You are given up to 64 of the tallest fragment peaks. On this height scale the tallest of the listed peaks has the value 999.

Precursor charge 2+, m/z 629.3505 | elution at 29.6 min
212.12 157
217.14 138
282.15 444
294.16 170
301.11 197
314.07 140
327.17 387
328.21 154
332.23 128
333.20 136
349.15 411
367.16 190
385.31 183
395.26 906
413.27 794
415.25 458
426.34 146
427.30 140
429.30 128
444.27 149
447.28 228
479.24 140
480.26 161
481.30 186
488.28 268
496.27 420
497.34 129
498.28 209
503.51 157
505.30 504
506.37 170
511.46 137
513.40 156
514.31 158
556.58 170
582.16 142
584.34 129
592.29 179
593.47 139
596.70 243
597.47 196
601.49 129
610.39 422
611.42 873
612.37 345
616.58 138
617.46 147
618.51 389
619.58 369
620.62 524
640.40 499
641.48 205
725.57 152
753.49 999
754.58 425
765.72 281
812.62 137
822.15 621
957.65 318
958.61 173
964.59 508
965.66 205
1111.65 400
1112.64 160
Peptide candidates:
* GSRPIELPNFK (confidence 0.99)
Modifications: none; Chemical formula: C57H92N16O16; Explained intensity: 34%; Backbone bonds with an ion: 6 of 10; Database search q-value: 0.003; Source protein: Dihydrolipoyl dehydrogenase (pdhD, P21880); Taxon: Bacillus subtilis; Observed mass: 1256.686 Da; Order not shown by the fragments: G1-R3, P4-I5, P8-N9
Labelled peaks:
| m/z | ion |
|---|---|
| 294.16 | y(2) |
| 301.11 | b(3) |
| 488.28 | y(4)-NH3 |
| 505.30 | y(4) |
| 506.37 | y(4) iso1 |
| 511.46 | b(5) |
| 618.51 | y(5) |
| 620.62 | prec-H2O 2+ |
| 640.40 | b(6) |
| 641.48 | b(6) iso1 |
| 753.49 | b(7) |
| 754.58 | b(7) iso1 |
| 957.65 | y(8) |
| 958.61 | y(8) iso1 |
| 964.59 | b(9) |
| 965.66 | b(9) iso1 |
| 1111.65 | b(10) |
| 1112.64 | b(10) iso1 |

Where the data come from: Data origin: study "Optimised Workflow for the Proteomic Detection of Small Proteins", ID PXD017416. Sample organism: Bacillus subtilis subsp. subtilis str. 168. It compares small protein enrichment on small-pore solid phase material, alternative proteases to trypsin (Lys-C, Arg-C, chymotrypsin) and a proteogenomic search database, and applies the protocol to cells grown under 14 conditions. Conditions of this sample: strain: 168 trp+; material: cells (intracellular proteins); extract: Lys-C digest; method: LTQ Orbitrap Elite, CID. The enzyme used for digestion was trypsin. Fragmentation mode: CID. Fragment m/z values are accurate only to about 0.5.